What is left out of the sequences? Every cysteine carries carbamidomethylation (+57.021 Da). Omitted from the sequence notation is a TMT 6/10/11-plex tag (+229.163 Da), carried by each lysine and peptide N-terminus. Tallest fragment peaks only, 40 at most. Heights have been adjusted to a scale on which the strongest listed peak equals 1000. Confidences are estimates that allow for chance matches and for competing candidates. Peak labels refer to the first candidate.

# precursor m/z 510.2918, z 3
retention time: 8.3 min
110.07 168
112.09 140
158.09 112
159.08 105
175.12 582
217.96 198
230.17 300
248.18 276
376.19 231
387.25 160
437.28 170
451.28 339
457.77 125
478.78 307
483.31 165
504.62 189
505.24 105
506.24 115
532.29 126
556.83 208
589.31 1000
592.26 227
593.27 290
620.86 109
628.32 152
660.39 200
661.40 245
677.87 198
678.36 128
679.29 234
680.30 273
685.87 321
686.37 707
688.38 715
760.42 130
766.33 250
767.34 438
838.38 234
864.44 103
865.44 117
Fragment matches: y1 +R = 175.12, y5 = 628.32, b3++ +KGE = 387.25, b5++ +GA = 451.28, b7++ +PN = 556.83, b8++ +Q = 620.86, b9++ +N = 677.87, y1-NH3 = 158.09, precursor-NH3+++ = 504.62, imm R-NH3 = 112.09, whole tag = 230.17
Top hit: KGEGAPNQNR (almost certain)
Calculated mass: 1527.8523 Da
Explained intensity: 24%
Bond coverage: 5 of 9
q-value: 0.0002
Protein match: Ribosome-binding protein 1 (Rrbp1, F1M853)
Location: 581-590
Protein's organism: Rattus norvegicus

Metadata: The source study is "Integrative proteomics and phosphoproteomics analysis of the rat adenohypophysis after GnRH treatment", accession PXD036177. Sample from Rattus norvegicus. Experimental condition: material: adenohypophysis; multiplexed conditions: negative control and GnRH (gonadorelin) treated. Enzyme used for proteolysis: trypsin. The instrument was Q Exactive HF, and the fragmentation method was HCD.